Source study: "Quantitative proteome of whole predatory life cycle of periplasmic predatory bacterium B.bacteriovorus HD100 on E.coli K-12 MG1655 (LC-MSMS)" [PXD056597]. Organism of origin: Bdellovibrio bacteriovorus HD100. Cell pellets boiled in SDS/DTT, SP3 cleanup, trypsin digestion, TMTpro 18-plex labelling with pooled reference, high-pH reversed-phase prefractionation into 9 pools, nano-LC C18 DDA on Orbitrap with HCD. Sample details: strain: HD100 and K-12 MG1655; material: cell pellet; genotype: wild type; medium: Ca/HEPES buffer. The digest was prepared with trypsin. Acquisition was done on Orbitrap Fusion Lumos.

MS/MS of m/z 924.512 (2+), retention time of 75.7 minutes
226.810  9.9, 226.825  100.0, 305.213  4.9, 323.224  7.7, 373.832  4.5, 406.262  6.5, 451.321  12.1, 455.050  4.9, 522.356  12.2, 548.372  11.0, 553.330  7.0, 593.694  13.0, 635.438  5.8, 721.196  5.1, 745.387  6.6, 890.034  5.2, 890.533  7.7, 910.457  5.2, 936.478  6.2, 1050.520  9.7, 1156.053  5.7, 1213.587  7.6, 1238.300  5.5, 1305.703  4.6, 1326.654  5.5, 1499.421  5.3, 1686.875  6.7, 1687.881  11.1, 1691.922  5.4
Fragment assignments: {"cleaved tag": 305.21, "b1": 406.26, "y1": 451.32, "y2": 522.36, "b2": 553.33, "y3": 635.44, "b5": 936.48, "b6": 1050.52, "b7": 1213.59, "b8": 1326.65}
Ranked matches:
1. [+304.2071]-TFYGYNYLAK[+304.2071], almost certain
Modified residues: a TMTpro tag on the N-terminus and a TMTpro tag on K10 | Calculated monoisotopic mass: 1847.0115 Da | Protein: VWFA domain-containing protein (Bd3132, Q6MIM2) | Precursor neutral mass: 1847.009 Da